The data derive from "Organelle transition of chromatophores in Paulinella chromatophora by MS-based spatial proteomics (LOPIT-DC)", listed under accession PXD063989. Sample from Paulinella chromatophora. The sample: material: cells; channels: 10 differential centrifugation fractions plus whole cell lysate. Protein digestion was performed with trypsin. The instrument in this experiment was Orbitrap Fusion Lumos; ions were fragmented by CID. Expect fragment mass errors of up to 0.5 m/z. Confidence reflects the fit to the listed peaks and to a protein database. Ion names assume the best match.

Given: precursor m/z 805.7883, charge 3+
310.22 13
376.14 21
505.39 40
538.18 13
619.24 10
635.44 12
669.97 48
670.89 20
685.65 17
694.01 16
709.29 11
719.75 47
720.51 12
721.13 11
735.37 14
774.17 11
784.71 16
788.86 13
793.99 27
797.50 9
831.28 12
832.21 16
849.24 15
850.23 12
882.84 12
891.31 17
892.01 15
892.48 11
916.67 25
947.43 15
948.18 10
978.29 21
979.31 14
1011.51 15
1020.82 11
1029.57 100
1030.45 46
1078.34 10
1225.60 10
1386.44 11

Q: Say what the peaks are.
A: 376.14: y1 +K[TMT6plex], 505.39: y2 +E, 735.37: y4 +TE, 849.24: y5 +N, 978.29: y6 +E, 694.01: y10²⁺, 619.24: b3 +[TMT6plex]-M[Oxidation]IE, 916.67: b6 +PSI, 1029.57: b7 +I, 1225.60: b9 +PV, 669.97: b10²⁺ +L, 719.75: b11²⁺ +V, 891.31: b14²⁺ +ENT, 832.21: b13-H2O²⁺ or y5-NH3, 979.31: y6+i, 1030.45: b7+i

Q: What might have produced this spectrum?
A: [TMT6plex]-M[Oxidation]IEPSIIPVLVENTEEK[TMT6plex]
Certainty: 99%

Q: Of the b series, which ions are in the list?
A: b3, b6, b7, b9, b10, b11 and b14.